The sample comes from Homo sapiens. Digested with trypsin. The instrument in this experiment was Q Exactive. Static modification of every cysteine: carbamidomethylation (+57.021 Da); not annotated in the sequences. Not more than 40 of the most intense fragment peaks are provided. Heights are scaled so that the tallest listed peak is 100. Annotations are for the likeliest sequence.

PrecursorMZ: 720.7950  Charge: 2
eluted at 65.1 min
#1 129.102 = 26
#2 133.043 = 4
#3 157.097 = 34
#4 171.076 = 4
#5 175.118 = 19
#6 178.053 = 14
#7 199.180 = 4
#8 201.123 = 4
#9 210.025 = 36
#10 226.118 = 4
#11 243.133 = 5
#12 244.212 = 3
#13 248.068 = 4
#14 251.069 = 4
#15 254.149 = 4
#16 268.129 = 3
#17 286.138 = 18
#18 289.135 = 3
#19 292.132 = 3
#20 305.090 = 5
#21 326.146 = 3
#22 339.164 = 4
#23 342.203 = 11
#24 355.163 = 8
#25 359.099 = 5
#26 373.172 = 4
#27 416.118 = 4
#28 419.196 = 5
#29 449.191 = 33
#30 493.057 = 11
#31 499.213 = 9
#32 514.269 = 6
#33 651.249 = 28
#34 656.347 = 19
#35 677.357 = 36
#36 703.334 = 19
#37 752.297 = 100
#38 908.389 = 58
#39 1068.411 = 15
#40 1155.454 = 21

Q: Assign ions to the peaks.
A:
a1: 129.102
immonium C(cam): 133.043
b1: 157.097
y1: 175.118
int. VT: 201.123
int. SC: 248.068
b2-H2O: 268.129
b2: 286.138
int. SCG: 305.090
b3-H2O: 355.163
b3: 373.172
y3: 449.191
y5: 651.249
y6: 752.297
y8: 908.389
y9: 1068.411
y10: 1155.454

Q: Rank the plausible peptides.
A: [+43.0058]-LESCGVTSDNCR (90%)

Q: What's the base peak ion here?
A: The ion observed at m/z 752.297 is y6. It represents the last 6 residues (TSDNCR), charge 1+.

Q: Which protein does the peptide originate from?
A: Ribonuclease inhibitor (RNH1, P13489), residues 206 to 217.

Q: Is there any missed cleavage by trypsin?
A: None were missed.

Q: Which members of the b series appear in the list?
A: b1, b2 and b3.